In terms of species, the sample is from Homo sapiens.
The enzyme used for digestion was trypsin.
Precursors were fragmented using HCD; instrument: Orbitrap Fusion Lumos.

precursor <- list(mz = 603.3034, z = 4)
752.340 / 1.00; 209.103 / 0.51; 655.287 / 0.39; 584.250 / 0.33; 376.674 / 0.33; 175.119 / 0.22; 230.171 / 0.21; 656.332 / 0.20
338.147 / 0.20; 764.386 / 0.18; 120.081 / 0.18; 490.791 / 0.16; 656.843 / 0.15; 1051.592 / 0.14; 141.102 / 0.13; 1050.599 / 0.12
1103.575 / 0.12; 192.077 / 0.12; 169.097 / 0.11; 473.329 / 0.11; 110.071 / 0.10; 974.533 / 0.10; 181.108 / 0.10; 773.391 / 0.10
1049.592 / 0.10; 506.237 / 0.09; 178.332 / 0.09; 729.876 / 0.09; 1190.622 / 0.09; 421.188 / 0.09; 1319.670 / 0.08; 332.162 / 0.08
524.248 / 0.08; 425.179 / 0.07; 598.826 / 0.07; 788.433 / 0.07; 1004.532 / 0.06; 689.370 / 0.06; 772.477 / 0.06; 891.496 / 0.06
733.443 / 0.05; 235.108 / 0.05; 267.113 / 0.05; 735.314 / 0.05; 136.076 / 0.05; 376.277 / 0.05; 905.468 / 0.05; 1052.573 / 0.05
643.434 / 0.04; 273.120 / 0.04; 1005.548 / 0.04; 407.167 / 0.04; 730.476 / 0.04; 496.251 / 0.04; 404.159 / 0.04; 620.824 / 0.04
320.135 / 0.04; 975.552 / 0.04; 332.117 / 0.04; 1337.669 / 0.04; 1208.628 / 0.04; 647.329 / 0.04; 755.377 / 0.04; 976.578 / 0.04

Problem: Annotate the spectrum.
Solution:
752.340  y6
209.103  b2
655.287  y5
584.250  y4
376.674  y6^2
175.119  y1
230.171  whole tag
338.147  b3
764.386  b12-H2O^2
120.081  F immonium
490.791  b7^2
141.102  PA-CO internal
1050.599  b8-H2O iso1
169.097  PA internal
110.071  H immonium
181.108  a2
773.391  b12^2
1049.592  b8-H2O
506.237  b5-H2O
729.876  b11^2
421.188  y3
332.162  PAY internal
524.248  b5
425.179  b4
598.826  b9^2
689.370  K[TMT6plex]SED internal
235.108  FS internal
735.314  y6-NH3
136.076  Y immonium
905.468  b15-NH3^2
643.434  SVVK[TMT6plex] internal
273.120  y2-NH3
407.167  b4-H2O
496.251  a5
404.159  y3-NH3
320.135  b3-H2O

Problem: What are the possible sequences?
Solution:
* AHESVVK[TMT6plex]SEDFSLPAYMDR, 0.99